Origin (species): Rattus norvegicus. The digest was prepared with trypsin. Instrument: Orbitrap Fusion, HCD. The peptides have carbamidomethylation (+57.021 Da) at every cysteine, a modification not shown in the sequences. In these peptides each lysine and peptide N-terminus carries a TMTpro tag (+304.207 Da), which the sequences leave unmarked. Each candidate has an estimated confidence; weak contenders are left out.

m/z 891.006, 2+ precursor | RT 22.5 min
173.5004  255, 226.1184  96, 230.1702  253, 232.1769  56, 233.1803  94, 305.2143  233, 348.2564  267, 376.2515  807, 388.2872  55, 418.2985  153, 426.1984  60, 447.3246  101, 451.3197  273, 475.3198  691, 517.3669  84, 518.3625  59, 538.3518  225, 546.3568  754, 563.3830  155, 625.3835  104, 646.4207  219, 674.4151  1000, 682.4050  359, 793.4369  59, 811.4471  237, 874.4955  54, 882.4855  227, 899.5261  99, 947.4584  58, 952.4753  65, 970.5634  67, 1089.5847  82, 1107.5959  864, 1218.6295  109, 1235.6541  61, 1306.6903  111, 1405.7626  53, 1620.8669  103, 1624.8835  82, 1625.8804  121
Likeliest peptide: AVAQPQAEGSSK, secure, 99%
Modifications: only the fixed ones | Molecular formula: C64[13C]14H131N17[15N]4O25 | Calculated monoisotopic mass: 1779.9976 Da | Bonds covered: 10 of 11 | Protein match: Protein piccolo (Pclo, Q9JKS6) | Residues: 1265-1276 | Organism: Rattus norvegicus | Residues the ladder does not order: P5-Q6
Peak labels:
173.5004  255 <unknown>, 226.1184  96 <int. QP>, 230.1702  253 <unknown>, 232.1769  56 <unknown>, 233.1803  94 <unknown>, 305.2143  233 <intact tag>, 348.2564  267 <a1>, 376.2515  807 <b1>, 388.2872  55 <unknown>, 418.2985  153 <unknown>, 426.1984  60 <int. PQAE>, 447.3246  101 <a2>, 451.3197  273 <y1>, 475.3198  691 <b2>, 517.3669  84 <unknown>, 518.3625  59 <a3>, 538.3518  225 <y2>, 546.3568  754 <b3>, 563.3830  155 <unknown>, 625.3835  104 <y3>, 646.4207  219 <a4>, 674.4151  1000 <b4>, 682.4050  359 <y4>, 793.4369  59 <y5-H2O>, 811.4471  237 <y5>, 874.4955  54 <unknown>, 882.4855  227 <y6>, 899.5261  99 <b6>, 947.4584  58 <unknown>, 952.4753  65 <unknown>, 970.5634  67 <b7>, 1089.5847  82 <y8-H2O>, 1107.5959  864 <y8>, 1218.6295  109 <y9-NH3>, 1235.6541  61 <y9>, 1306.6903  111 <y10>, 1405.7626  53 <y11>, 1620.8669  103 <unknown>, 1624.8835  82 <unknown>, 1625.8804  121 <unknown>